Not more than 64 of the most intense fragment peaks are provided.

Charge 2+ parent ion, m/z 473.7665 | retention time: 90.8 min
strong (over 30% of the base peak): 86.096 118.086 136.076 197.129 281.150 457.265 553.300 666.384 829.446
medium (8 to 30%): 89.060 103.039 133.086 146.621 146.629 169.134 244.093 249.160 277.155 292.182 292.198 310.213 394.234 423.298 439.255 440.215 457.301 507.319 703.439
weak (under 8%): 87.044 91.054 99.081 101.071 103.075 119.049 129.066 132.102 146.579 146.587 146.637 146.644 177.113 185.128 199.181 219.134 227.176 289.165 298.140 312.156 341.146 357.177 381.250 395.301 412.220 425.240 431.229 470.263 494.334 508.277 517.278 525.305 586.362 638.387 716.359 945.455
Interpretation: AGDPVILYV
Match confidence: 0.99
Runners-up: none
Formula: C45H71N9O13
Calculated mass: 945.5171 Da
Bond coverage: 7 of 8
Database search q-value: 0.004
Protein's organism: Homo sapiens
Measured neutral mass: 945.518 Da
Order not shown by the fragments: A1-G2
Peaks accounted for: 136.076: immonium Y, 666.384: b7, 829.446: b8, 553.300: b6, 281.150: y2, 118.086: y1, 197.129: int PV, 86.096: immonium L/I, 169.134: int PV-CO, 440.215: b5, 310.213: int PVI, 394.234: y3, 277.155: int LY, 244.093: b3, 249.160: int LY-CO, 703.439: y6, 423.298: int PVIL, 507.319: y4, 341.146: b4, 129.066: b2, 312.156: int DPV, 227.176: int IL, 586.362: int PVILY, 199.181: int IL-CO, 525.305: a6, 101.071: a2, 425.240: int DPVI, 412.220: a5, 638.387: a7

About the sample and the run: The analysed material came from Homo sapiens. The peptides were measured without protease digestion. The peptides were measured on Orbitrap Fusion.